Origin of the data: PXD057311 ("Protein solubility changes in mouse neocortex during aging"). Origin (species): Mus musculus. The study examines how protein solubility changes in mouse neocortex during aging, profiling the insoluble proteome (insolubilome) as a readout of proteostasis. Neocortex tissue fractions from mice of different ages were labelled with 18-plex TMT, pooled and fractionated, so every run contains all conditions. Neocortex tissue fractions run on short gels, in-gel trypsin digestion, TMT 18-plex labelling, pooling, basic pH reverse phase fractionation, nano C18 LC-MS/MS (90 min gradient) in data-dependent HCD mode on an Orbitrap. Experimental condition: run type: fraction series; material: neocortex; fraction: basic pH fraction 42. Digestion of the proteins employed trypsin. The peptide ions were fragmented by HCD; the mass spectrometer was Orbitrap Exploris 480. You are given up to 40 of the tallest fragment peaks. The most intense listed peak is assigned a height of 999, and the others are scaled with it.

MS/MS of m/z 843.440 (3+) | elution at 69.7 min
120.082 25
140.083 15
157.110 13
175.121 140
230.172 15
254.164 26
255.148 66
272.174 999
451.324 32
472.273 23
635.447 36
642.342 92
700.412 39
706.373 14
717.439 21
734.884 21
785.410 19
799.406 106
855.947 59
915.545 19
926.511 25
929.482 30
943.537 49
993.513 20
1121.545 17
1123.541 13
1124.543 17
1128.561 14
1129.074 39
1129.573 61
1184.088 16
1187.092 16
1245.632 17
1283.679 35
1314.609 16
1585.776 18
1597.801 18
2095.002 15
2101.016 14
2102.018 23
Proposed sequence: [TMTpro]-AARNPEPQDQGELFQGVDPR (prob. 99%)
PTMs: a TMTpro tag on the N-terminus
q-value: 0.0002
From protein: Neurosecretory protein VGF (Vgf, Q0VGU4)
Position in protein: 62-81
Organism: Mus musculus
Precursor neutral mass: 2527.298 Da
Stretches of unproven order: A1-N4, P5-E6, P7-D9, G16-D18
Labelled peaks: 120.082 F immonium; 157.110 y1-H2O; 175.121 y1; 254.164 y2-H2O; 255.148 y2-NH3; 272.174 y2; 472.273 b6^2; 642.342 b9^2; 700.412 b4-NH3; 706.373 b10^2; 717.439 b4; 734.884 b11^2; 799.406 b12^2; 855.947 b13^2; 915.545 a6; 926.511 b6-NH3; 929.482 b14^2; 943.537 b6; 993.513 b15^2; 1129.074 b18^2; 1129.573 b18^2 M+1; 1245.632 y11; 1283.679 b9; 1585.776 y14; 1597.801 b12